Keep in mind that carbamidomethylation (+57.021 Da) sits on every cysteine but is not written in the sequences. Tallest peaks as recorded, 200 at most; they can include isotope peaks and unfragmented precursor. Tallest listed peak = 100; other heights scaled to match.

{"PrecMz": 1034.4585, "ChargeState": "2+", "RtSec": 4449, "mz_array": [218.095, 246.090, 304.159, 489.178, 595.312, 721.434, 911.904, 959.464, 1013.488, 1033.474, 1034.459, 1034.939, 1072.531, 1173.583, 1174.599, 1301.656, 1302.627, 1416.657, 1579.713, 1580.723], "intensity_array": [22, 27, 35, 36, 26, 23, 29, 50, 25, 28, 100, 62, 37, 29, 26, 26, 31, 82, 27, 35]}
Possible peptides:
* NMNEYDQTISNYYKER, very high, 99%
Precursor error: +1.0 ppm; Explained intensity: 61%; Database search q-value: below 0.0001; Protein match: NfrA (BATR1942_16965, A0ABM5M2L0); Location: 197-212; Protein's organism: Bacillus atrophaeus; Neutral mass: 2066.902 Da
Interpreted peaks: a2 at 218.095, b2 at 246.090, y2 at 304.159, b4 at 489.178, y4 at 595.312, y14(2+) at 911.904, y7 at 959.464, y8 at 1072.531, y9 at 1173.583, y10 at 1301.656, y11 at 1416.657, y12 at 1579.713, y12 M+1 at 1580.723

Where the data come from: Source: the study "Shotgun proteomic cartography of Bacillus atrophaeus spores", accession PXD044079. The sample under study is from Bacillus atrophaeus ATCC 9372. Recorded for this sample: strain: ATCC 9372; material: spores; extract: SDS-PAGE single band, trypsin digest. Digested with trypsin. These spectra were measured on Q Exactive HF.